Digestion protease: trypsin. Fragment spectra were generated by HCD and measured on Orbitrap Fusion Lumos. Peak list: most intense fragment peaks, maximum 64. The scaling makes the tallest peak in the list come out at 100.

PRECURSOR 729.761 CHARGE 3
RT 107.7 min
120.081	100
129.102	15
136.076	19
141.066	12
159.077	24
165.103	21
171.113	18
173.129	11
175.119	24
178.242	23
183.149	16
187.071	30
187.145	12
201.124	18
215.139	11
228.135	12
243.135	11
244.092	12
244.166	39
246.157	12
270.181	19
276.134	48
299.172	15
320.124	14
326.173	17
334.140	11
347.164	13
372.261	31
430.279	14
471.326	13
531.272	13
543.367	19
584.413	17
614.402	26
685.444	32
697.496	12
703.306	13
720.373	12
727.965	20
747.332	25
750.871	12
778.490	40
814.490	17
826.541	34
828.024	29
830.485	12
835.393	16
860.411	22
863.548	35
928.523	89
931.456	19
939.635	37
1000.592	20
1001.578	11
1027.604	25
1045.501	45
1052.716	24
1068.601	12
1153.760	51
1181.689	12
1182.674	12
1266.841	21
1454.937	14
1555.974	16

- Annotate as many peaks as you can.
  imm F (120.08), y(1)-H2O (129.10), a(2) (159.08), int. AV (171.11), int. VT-CO (173.13), b(2) (187.07), int. TL-CO (187.15), int. VT (201.12), int. TL (215.14), int. LE (243.14), y(2) (244.17), int. FQ (276.13), int. QAV (299.17), b(3) (334.14), y(3) (372.26), y(4) (471.33), y(5) (584.41), y(6) (697.50), y(13)^2+ (727.97), y(14)^2+ (778.49), y(7) (826.54), y(15)^2+ (828.02), y(16)^2+ (863.55), y(8) (939.64), y(9) (1052.72), y(10) (1153.76), y(11) (1266.84), y(13) (1454.94), y(14) (1555.97)

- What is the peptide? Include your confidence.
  {"GEFQAVTSTLTLLELLVKPK": "99%"}

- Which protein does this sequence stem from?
  PilT protein-like protein (Moth_0685, Q2RKN4), residues 45 to 64; number of other genes with the same peptide: 1.

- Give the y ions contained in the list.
  y2, y3, y4, y5, y6, y7, y8, y9, y10, y11, y13, y14, y15 and y16.

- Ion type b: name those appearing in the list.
  b2 and b3.

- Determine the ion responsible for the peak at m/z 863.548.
  mz=863.548; ion=y(16)^2+; description=the last 16 residues (AVTSTLTLLELLVKPK), charge 2+